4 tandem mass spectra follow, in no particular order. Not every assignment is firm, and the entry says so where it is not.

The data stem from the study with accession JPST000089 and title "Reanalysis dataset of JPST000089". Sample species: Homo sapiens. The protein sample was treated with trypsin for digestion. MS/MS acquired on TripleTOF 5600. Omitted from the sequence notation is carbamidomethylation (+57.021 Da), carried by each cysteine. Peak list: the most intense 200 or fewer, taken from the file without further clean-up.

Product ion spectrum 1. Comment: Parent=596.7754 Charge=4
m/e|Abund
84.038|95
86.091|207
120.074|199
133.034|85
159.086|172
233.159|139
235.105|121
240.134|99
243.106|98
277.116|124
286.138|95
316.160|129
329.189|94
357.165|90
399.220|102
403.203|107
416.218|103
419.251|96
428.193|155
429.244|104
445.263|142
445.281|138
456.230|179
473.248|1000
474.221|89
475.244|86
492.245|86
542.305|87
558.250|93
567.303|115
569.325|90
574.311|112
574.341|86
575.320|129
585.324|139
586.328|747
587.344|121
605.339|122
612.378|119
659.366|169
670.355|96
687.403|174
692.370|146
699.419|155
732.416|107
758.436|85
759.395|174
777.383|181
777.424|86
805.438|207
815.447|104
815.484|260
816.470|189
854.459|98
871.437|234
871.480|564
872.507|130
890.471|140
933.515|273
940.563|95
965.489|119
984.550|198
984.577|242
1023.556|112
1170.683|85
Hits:
- NQGQCGSCWAFSSVGALEGQLK 90%
Mods: only the fixed ones
Bonds covered: 7 of 21
Protein's organism: Homo sapiens
Neutral mass: 2383.072 Da
Annotated peaks: 243.106 = b2+, 399.220 = y8-H2O++, 428.193 = b4+, 445.281 = y4+, 574.311 = y5+, 687.403 = y6+, 758.436 = y7+, 815.447 = y8+, 984.550 = y10-NH3+

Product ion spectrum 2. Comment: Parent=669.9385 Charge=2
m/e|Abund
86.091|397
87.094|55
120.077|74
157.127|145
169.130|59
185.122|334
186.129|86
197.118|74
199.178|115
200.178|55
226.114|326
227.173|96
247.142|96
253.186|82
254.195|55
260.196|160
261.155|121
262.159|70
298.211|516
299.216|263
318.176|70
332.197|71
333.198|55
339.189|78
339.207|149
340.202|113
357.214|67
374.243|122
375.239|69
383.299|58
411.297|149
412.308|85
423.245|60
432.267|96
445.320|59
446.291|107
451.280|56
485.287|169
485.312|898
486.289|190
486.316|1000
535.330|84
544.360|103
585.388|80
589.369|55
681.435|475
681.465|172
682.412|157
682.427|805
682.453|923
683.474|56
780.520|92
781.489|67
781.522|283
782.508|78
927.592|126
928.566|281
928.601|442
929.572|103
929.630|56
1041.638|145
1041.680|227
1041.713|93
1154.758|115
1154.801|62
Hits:
- LLAELVRARGLK 55%
Neutral mass: 1337.862 Da
Annotated peaks: 199.178 = a2+, 227.173 = b2+, 260.196 = y2+, 298.211 = b3+, 544.360 = y5+, 782.508 = y7-NH3+, 1041.638 = y9+

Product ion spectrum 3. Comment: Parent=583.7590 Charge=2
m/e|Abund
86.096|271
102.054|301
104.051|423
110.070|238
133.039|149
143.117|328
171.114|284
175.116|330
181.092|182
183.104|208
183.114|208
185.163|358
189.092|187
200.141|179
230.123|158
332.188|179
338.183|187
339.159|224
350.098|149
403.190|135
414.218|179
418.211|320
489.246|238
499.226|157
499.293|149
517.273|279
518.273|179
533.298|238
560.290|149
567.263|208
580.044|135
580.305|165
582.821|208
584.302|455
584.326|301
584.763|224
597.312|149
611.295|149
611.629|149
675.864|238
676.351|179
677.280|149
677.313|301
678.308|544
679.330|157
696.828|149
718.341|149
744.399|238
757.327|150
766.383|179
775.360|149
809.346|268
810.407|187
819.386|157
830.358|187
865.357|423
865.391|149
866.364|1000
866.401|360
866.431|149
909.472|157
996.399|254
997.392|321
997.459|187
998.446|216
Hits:
- GLMGMCVNER 99%
Mods: only the fixed ones
Bonds covered: 6 of 9
Protein's organism: Homo sapiens
Neutral mass: 1165.503 Da
Annotated peaks: 86.096 = immonium L/I, 102.054 = immonium E, 104.051 = immonium M, 143.117 = a2+, 171.114 = b2+, 175.116 = y1+, 339.159 = y5++, 418.211 = y3+, 517.273 = y4+, 518.273 = y4+ iso1, 677.313 = y5+, 865.357 = y7+, 996.399 = y8+

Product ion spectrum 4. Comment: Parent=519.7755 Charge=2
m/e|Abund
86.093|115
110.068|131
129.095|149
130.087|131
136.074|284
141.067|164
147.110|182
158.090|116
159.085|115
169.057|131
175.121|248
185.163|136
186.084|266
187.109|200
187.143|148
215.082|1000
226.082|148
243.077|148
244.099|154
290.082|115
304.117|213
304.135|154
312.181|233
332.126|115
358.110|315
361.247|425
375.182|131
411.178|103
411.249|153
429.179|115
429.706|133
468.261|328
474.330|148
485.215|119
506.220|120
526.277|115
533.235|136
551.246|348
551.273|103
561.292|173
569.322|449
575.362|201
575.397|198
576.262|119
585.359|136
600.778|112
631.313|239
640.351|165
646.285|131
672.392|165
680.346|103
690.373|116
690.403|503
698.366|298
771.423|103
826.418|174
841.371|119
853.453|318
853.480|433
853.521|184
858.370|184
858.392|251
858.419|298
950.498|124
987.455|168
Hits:
- ANYDTLTLK 98%
Mods: none
Bonds covered: 6 of 8
Protein's organism: Homo sapiens
Neutral mass: 1037.536 Da
Annotated peaks: 130.087 = y1-NH3+, 136.074 = immonium Y, 147.110 = y1+, 158.090 = a2+, 169.057 = b2-NH3+, 186.084 = b2+, 332.126 = b3-NH3+, 361.247 = y3+, 474.330 = y4+, 575.362 = y5+, 672.392 = y6-H2O+, 690.403 = y6+, 853.453 = y7+, 950.498 = y8-NH3+